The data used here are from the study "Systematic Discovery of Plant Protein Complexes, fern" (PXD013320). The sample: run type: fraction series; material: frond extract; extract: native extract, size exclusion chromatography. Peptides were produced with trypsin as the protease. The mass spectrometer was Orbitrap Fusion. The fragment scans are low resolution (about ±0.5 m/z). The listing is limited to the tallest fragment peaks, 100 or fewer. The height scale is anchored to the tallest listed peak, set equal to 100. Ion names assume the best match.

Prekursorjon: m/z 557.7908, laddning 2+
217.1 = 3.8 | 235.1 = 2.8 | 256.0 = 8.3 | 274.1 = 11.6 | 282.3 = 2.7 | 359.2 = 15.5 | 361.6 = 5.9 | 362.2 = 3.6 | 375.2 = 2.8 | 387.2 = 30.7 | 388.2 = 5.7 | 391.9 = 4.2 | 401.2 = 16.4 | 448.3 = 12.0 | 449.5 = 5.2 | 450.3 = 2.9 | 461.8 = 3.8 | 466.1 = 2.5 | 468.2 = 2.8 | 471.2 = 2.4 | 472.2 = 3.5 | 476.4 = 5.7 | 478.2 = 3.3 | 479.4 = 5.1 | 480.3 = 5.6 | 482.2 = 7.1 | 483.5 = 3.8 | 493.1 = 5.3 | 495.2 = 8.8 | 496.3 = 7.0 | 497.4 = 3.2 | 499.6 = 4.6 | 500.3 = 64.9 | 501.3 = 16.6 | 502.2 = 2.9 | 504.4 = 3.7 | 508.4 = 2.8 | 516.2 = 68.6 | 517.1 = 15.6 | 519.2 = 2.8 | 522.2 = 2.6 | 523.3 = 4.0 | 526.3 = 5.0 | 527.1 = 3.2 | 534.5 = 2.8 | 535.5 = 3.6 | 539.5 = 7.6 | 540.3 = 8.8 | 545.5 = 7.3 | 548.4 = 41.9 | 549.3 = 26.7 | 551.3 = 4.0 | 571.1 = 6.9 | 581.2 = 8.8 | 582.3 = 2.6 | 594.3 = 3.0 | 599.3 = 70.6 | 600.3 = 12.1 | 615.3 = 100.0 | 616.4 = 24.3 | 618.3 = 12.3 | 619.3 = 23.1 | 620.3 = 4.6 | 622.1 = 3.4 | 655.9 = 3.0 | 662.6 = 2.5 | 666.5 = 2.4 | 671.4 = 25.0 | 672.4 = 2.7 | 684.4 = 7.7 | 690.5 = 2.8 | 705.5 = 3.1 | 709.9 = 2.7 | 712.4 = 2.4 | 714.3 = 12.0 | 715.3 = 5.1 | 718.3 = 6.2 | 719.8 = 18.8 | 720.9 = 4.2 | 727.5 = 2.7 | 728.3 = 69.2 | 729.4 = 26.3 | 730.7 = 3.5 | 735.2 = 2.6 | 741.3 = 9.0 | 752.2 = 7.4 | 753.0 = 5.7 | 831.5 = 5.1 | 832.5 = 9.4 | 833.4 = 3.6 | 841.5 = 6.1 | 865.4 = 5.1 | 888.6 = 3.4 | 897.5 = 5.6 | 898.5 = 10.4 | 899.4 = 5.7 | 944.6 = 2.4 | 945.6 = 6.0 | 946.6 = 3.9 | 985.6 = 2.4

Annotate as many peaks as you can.
y3: 401.2
y4: 516.2
y5: 615.3
y6: 728.3
y7: 841.5
y8: 898.5
b2: 217.1
b3: 274.1
b4: 387.2
b5: 500.3
b6: 599.3
b7: 714.3
b3-H2O: 256.0
b5-H2O: 482.2
b6-H2O: 581.2
a4: 359.2
precursor-H2O(2+): 548.4
b4 iso1: 388.2
b5 iso1: 501.3
y4 iso1: 517.1
b6-H2O iso1: 582.3
b6 iso1: 600.3
y5 iso1: 616.4
b7 iso1: 715.3
y6 iso1: 729.4
y8 iso1: 899.4

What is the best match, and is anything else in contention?
DTGLLVDPER (confident)